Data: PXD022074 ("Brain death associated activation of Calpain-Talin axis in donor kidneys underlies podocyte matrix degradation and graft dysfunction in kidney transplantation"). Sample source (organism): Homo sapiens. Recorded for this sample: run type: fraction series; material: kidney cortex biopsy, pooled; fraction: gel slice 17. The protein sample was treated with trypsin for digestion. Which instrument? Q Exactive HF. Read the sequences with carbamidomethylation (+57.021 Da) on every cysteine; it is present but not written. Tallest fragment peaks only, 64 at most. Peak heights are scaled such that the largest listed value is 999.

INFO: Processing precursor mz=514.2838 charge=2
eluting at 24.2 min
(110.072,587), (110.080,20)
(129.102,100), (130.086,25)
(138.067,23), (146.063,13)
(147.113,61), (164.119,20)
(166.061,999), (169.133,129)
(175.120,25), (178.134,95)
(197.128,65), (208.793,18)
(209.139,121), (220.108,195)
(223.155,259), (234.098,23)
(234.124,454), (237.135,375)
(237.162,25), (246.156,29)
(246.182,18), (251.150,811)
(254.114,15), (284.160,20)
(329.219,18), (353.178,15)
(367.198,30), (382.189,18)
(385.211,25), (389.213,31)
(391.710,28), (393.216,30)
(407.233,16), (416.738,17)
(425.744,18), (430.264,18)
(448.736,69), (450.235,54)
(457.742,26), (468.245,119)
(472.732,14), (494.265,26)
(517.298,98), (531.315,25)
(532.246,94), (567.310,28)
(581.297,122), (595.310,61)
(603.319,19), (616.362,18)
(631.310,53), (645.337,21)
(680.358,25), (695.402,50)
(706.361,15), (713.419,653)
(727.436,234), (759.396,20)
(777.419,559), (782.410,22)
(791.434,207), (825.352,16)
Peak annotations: 147.11 [y1+ +K], 246.18 [y2+ +V], 393.22 [y3+ +M[+15.9949]], 494.27 [y4+ +T], 581.30 [y5+ +S], 777.42 [y7+ +PV], 389.21 [y7++], 457.74 [y8++ +H], 251.15 [b2+ +IH], 129.10 [y1-H2O+], 130.09 [y1-NH3+], 329.22 [y3-CH4SO+], 430.26 [y4-CH4SO+], 517.30 [y5-CH4SO+], 713.42 [y7-CH4SO+], 425.74 [y8-CH4SO++], 448.74 [y8-H2O++], 223.16 [a2+], 284.16 [internal PVS], 385.21 [internal PVST], 532.25 [internal PVSTM[+15.9949]], 631.31 [internal PVSTM[+15.9949]V], 110.07 [Imm-H]
Proposed sequence: IHPVSTM[+15.9949]VK
Estimated confidence: 0.99
PTMs: oxidation on M7
Formula: C45H78N12O13S
Precursor mass error: -0.2 ppm
Cleavages seen: 7 of 8
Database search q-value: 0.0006
Taxon: Homo sapiens
Stretches of unproven order: P3-V4